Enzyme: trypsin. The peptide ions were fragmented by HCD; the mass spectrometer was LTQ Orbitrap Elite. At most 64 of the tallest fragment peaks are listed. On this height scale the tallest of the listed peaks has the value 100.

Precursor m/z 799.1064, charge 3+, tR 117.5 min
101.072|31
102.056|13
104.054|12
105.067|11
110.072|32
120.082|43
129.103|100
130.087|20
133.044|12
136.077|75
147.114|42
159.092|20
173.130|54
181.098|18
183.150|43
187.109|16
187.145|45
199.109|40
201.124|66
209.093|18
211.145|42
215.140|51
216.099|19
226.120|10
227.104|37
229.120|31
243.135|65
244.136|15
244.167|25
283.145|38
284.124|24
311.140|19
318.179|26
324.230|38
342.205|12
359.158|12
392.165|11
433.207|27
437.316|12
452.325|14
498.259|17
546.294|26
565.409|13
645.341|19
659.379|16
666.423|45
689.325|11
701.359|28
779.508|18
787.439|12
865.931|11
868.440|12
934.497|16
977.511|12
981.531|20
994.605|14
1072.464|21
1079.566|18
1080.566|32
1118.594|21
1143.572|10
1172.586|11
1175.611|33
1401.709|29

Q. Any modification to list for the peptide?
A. No reportable modification.

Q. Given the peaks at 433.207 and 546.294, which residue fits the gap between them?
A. Between the peaks lies a gap of 113.087, matching leucine or isoleucine (L/I), for which the residue mass is 113.084.

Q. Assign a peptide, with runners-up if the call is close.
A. DVKPLLISQPEGPSFQIIDGNK
Reliability: 0.99
Competing matches: none close

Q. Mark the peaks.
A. imm Q = 101.072, imm E = 102.056, imm F = 120.082, y1-H2O = 129.103, y1-NH3 = 130.087, y1 = 147.114, a2 = 187.109, int. PEG = 284.124, y3 = 318.179, int. PLL = 324.230, int. IID = 342.205, y4 = 433.207, int. PLLI = 437.316, int. KPLL = 452.325, y5 = 546.294, y6 = 659.379, b6 = 666.423, y13++ = 701.359, b7 = 779.508, y7 = 787.439, y8 = 934.497, b9 = 994.605, y10 = 1118.594, y11 = 1175.611, y13 = 1401.709

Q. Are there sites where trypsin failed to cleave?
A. Missed cleavages: none.